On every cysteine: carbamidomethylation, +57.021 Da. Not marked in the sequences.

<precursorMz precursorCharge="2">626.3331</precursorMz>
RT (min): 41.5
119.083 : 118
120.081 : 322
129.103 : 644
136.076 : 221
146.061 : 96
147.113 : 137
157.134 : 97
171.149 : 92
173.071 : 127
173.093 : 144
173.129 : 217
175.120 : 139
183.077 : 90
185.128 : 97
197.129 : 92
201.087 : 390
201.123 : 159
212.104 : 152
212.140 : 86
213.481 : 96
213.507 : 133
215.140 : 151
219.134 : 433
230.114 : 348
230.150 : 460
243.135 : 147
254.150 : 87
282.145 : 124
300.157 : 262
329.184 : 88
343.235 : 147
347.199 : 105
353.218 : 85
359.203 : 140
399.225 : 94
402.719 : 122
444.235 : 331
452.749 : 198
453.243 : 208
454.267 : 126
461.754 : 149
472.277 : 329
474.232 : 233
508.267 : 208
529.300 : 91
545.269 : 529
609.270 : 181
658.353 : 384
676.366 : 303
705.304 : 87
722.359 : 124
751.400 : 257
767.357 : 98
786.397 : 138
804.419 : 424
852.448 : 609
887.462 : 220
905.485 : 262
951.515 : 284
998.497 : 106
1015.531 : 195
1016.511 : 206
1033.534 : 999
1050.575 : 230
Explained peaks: [(219.134, "y2+ +IS"), (347.199, "y3+ +Q"), (230.150, "b2+ +TK"), (343.235, "b3+ +I"), (472.277, "b4+ +E"), (529.300, "b5+ +G"), (676.366, "b6+ +F"), (804.419, "b7+ +Q"), (402.719, "b7++"), (905.485, "b8+ +T"), (453.243, "b8++"), (1033.534, "b9+ +Q"), (201.123, "y2-H2O+"), (329.184, "y3-H2O+"), (212.140, "b2-H2O+"), (454.267, "b4-H2O+"), (658.353, "b6-H2O+"), (887.462, "b8-H2O+"), (444.235, "b8-H2O++"), (1015.531, "b9-H2O+"), (1016.511, "b9-NH3+"), (508.267, "b9-H2O++"), (212.104, "int QT-H2O"), (215.140, "int IE-CO"), (230.114, "int QT"), (243.135, "int IE"), (282.145, "int IEG-H2O"), (300.157, "int IEG"), (120.081, "immonium F")]
Candidate sequences:
1. TKIEGFQTQIS, probability 0.99
Modified residues: none
Chemical formula: C55H90N14O19
Calculated monoisotopic mass: 1250.6507 Da
Mass error: +0.8 ppm
Bond coverage: 8 of 10
Protein: Proteasome activator complex subunit 1 (psme1, Q9PTH5)
Position in protein: 162-172
Taxon: Danio rerio
Termini: one end was not made by the enzyme

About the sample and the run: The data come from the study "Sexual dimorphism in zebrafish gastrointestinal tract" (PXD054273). The analysed material came from Danio rerio. The sample: material: gastrointestinal tract. Digest: trypsin. The measurements used Q Exactive HF as the mass spectrometer and HCD for fragmentation.